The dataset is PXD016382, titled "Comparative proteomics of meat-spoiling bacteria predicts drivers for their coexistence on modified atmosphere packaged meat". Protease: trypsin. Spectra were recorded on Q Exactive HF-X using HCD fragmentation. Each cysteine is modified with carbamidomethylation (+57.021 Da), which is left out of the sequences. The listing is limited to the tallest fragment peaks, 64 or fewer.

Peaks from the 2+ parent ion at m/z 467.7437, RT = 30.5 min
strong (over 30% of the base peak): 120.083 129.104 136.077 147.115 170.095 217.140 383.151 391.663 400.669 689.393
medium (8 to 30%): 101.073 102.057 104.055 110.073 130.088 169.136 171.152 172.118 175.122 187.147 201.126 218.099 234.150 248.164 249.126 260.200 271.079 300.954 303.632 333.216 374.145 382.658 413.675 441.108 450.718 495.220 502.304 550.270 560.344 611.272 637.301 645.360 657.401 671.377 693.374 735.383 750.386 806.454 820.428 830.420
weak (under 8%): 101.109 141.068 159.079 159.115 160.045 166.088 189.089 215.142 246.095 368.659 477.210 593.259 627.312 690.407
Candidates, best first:
#1 NMEQVVSK: 98%
PTMs: none
Calculated monoisotopic mass: 933.4590 Da
Share of listed intensity explained: 32%
Bonds covered: 6 of 7
Source protein: ATP-binding protein (RAK27_00815, A0AAW9JLC4)
Protein positions: 171-178
Precursor neutral mass: 933.473 Da
Stretches of unproven order: Q4-V5
Annotation:
mz,ion
101.073,immonium Q
101.109,immonium K
102.057,immonium E
104.055,immonium M
129.104,y1-H2O
130.088,y1-NH3
147.115,y1
218.099,a2
234.150,y2
246.095,b2
333.216,y3
560.344,y5
671.377,y6-H2O
689.393,y6
820.428,y7